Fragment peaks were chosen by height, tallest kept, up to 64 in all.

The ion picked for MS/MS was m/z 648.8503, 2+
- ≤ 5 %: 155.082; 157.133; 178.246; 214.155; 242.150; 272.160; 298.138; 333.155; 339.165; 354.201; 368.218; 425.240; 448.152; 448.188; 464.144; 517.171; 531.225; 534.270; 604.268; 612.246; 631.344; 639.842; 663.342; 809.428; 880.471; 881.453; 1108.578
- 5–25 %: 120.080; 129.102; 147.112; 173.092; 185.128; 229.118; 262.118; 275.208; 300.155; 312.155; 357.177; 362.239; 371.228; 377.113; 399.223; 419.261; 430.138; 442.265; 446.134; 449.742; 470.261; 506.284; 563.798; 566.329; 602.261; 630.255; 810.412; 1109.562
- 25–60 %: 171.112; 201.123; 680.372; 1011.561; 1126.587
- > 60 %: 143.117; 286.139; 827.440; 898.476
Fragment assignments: 286.139 b3+, 898.476 y8+, 827.440 y7+, 143.117 a2+, 171.112 b2+, 1126.587 y10+, 680.372 y6+, 201.123 internal LD-CO, 1011.561 y9+, 229.118 internal LD, 566.329 y5+, 129.102 y1-H2O+, 506.284 y9++, 419.261 y4+, 371.228 a4+, 563.798 y10++, 147.112 y1+, 399.223 b4+, 470.261 b5+, 1109.562 y10-NH3+, 362.239 y3+, 120.080 Imm-F, 275.208 y2+, 442.265 a5+, 449.742 y8++, 300.155 internal DLA, 810.412 y7-NH3+, 185.128 internal LA, 262.118 internal FN, 881.453 y8-NH3+, 1108.578 y10-H2O+, 333.155 internal AFN, 157.133 internal LA-CO, 663.342 y6-NH3+, 880.471 y8-H2O+, 639.842 p-H2O++, 809.428 y7-H2O+
Peptide candidates:
#1 GLDLAFNFGSKK (confidence 99%)
Modifications: none
Matched intensity: 85%

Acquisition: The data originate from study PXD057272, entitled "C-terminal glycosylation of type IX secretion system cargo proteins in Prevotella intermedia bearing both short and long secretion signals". Organism of origin: Prevotella intermedia ATCC 25611 = DSM 20706. Experimental condition: strain: ATCC 25611; medium: brain-heart infusion and tryptic soy broth with hemin, vitamin K and cysteine; time: 24 h growth. Digestion protease: trypsin. Instrument = Orbitrap Fusion Lumos.